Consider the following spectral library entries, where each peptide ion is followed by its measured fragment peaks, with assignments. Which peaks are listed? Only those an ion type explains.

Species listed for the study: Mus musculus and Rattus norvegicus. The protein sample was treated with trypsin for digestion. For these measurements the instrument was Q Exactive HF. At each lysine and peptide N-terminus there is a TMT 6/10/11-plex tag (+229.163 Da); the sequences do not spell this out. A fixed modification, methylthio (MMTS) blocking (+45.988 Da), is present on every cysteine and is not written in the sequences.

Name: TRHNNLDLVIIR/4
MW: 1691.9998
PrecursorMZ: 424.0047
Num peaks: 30
110.071 10 immonium H
112.086 3 immonium R-NH3
158.091 7 y1-NH3+
175.118 34 y1+
185.164 6 internal LV-CO
199.179 7 internal II-CO
213.158 3 internal LV
227.173 3 internal II
230.169 28 intact tag
252.107 3 internal HN
271.175 13 y2-NH3+
284.824 2 b5+++
288.201 18 y2+
304.177 5 b3-NH3++
360.861 4 b7+++
361.197 9 b4-NH3++
369.711 4 b4++
401.284 52 y3+
418.219 5 b5-NH3++
426.733 18 b5++
469.277 7 b10+++
470.289 5 b2-NH3+
483.275 4 b6++
487.317 3 b2+
500.352 12 y4+
532.274 5 b7-NH3++
540.788 100 b7++
597.329 16 b8++
607.349 2 b3-NH3+
613.436 4 y5+
Confidence: 0.99

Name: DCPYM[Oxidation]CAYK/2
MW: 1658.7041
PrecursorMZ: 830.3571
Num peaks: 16
136.075 4 immonium Y
230.169 23 intact tag
317.200 2 a1+
345.195 23 b1+
376.273 6 y1+
466.197 2 a2+
494.192 10 b2+
539.337 3 y2+
610.371 2 y3+
726.312 4 a4+
754.310 2 b4+
759.370 2 y4+
798.356 100 p-CH4SO++
821.351 2 p-H2O++
842.404 2 y5-CH4SO+
1102.520 6 y7-CH4SO+
Confidence: 0.99